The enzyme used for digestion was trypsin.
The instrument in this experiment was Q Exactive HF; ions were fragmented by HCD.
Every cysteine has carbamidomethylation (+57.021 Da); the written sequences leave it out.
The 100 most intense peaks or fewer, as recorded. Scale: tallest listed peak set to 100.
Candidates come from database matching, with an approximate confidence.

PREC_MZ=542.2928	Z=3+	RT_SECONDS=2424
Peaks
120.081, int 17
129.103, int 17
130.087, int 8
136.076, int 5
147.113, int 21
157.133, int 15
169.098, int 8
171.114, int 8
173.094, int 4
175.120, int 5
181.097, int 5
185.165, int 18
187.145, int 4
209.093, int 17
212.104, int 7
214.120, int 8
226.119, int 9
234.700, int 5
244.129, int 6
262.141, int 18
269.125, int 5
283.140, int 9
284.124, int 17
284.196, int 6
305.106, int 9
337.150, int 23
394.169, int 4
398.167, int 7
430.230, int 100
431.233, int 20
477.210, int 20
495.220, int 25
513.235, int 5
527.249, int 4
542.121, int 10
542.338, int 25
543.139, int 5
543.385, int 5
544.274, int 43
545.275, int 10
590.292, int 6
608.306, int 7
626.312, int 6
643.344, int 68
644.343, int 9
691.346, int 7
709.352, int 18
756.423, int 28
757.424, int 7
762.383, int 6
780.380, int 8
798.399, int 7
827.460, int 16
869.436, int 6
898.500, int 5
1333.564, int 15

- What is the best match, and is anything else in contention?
  1. EPQGTLTAALVNPADK: very strong, 99%

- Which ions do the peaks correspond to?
  y1 (147.113); y2 (262.141); y4 (430.230); y5 (544.274); y6 (643.344); y7 (756.423); y8 (827.460); y9 (898.500); b5 (513.235); b6 (626.312); b8 (798.399); b9 (869.436); y1-18 (129.103); y1-17 (130.087); y2-18 (244.129); y5-17 (527.249); b2-18 (209.093); b3-18 (337.150); b4-18 (394.169); b5-18 (495.220); b6-18 (608.306); b7-18 (709.352); b8-18 (780.380); internal PA (169.098); internal TA (173.094); internal NP (212.104); internal VN (214.120); internal PQ (226.119); internal PQG (283.140); internal PAD (284.124); internal ALV (284.196); internal NPAD (398.167); y4 isotope (431.233); y5 isotope (545.275); y6 isotope (644.343); y7 isotope (757.424)

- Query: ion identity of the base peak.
  m/z 430.230 = y4; the last 4 residues (PADK), charge 1+.

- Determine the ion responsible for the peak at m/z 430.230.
  The identity of the m/z 430.230 peak is y4: the last 4 residues (PADK), charge 1+.

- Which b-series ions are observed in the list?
  b5, b6, b8 and b9.

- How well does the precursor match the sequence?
  The calculated value is m/z 542.2895, and the resulting error is +6.0 ppm.